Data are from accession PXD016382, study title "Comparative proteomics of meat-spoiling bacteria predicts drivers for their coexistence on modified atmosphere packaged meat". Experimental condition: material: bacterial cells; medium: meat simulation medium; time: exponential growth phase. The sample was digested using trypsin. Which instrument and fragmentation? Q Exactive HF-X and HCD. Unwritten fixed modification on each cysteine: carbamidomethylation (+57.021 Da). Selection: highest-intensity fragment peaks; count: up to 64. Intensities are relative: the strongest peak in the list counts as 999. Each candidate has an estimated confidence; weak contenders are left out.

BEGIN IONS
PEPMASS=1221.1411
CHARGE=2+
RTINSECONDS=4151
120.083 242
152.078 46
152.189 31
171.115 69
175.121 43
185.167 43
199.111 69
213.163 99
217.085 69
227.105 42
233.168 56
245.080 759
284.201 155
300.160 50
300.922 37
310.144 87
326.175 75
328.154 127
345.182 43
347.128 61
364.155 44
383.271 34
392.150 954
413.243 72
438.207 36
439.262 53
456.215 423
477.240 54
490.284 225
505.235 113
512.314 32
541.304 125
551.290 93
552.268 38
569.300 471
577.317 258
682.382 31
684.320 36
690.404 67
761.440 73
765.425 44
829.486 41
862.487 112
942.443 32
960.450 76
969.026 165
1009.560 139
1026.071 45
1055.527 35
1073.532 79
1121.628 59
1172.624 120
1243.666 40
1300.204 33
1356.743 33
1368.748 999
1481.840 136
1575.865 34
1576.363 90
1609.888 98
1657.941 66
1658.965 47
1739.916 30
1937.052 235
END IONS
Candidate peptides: {"DEFIPTEQLPVYFTALSPAFR": "high, 99%"}
Modifications: none; Monoisotopic mass: 2440.2315 Da; Precursor mass error: +14.8 ppm; Share of listed intensity explained: 77%; Backbone bonds with an ion: 14 of 20; Measured neutral mass: 2440.268 Da
Marked peaks: {"175.121": "y_1", "490.284": "y_4", "577.317": "y_5", "690.404": "y_6", "761.440": "y_7", "862.487": "y_8", "1009.560": "y_9", "1172.624": "y_10", "1368.748": "y_12", "1481.840": "y_13", "1609.888": "y_14", "1937.052": "y_17", "969.026": "y_17²⁺", "245.080": "b_2", "392.150": "b_3", "505.235": "b_4", "960.450": "b_8", "1073.532": "b_9", "1055.527": "b_9-H2O", "217.085": "a_2", "364.155": "a_3", "477.240": "a_4", "171.115": "internal PT-CO", "199.111": "internal PT", "310.144": "internal PTE-H2O", "328.154": "internal PTE", "456.215": "internal PTEQ", "569.300": "internal PTEQL", "120.083": "immonium F"}
Likely also present: VLAVEPEVILLDEPTSALDPVSSGKIENMLLELK (3+), giving b_2 213.163, b_3 284.201, b_4 383.271, b_5 512.314, y_15 1657.941